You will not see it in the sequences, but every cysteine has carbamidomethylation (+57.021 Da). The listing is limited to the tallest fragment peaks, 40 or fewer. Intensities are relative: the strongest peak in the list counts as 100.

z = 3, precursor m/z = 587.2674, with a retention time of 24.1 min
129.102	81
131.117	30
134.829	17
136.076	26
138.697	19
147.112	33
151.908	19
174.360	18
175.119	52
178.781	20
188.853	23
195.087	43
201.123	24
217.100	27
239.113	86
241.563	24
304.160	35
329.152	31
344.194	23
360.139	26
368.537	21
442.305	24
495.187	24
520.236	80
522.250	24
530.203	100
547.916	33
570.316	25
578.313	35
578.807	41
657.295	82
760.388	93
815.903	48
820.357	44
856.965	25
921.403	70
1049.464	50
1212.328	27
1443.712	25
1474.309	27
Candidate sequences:
- THEETIQTYHSEER - confident
PTMs: none | Formula: C73H110N22O29 | Precursor mass error: -0.3 ppm | Share of listed intensity explained: 37% | Bond coverage: 8 of 13 | Observed mass: 1758.780 Da
Matched peaks:
imm(Y): 136.076
y1+: 175.119
b2+: 239.113
y2+: 304.160
y5++: 329.152
internal EET: 360.139
y4+: 520.236
y5+: 657.295
y6+: 820.357
y7+: 921.403
y8+: 1049.464

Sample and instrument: Proteolytic enzyme: trypsin. Instrument = Orbitrap Fusion.